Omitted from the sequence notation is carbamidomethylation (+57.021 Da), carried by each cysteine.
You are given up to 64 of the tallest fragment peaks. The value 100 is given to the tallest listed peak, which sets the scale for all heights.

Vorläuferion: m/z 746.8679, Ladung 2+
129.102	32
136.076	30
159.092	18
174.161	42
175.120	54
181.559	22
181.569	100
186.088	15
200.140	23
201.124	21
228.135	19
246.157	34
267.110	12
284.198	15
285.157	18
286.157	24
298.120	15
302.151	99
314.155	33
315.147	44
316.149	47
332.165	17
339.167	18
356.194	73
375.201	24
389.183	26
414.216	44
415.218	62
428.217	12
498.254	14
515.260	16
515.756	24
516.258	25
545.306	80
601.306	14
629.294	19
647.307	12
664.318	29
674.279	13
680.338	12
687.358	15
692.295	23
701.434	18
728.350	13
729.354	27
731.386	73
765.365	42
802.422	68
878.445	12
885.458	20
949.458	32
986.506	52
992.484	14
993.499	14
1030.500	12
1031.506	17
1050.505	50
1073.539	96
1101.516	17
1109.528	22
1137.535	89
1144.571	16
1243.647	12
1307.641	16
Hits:
- ANK(+42.01)STM(+15.99)AWGLEAR: 99%
Mods: acetylation on K3 and oxidation on M6
Formula: C63H101N19O21S
Monoisotopic mass: 1491.7140 Da
Backbone bonds with an ion: 10 of 12
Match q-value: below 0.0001
Observed mass: 1491.721 Da
Stretches of unproven order: A1-N2, G9-L10
Assigned peaks: y10-CH4SO 1073.539, y10 1137.535, y5 545.306, y6 731.386, b3 356.194, y7 802.422, y1 175.120, y9-CH4SO 986.506, y9 1050.505, AWG internal 315.147, y2 246.157, y8 949.458, y3 375.201, y8-CH4SO 885.458, imm. W 159.092, b3-NH3 339.167, b10-NH3 1101.516, y11 1307.641, b2 186.088, b6-NH3 674.279, y11-CH4SO 1243.647

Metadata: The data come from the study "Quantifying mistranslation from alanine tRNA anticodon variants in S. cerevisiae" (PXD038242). Taxon: Saccharomyces cerevisiae. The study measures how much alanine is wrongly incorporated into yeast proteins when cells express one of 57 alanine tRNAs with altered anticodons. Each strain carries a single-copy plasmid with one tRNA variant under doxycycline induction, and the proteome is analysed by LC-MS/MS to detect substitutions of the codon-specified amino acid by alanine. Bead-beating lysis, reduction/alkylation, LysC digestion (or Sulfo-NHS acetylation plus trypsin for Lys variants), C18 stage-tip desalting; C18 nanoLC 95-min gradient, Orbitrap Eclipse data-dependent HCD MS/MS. Conditions of this sample: material: cells; medium: medium lacking leucine and uracil. The digest was prepared with trypsin. Instrument: Orbitrap Eclipse, HCD.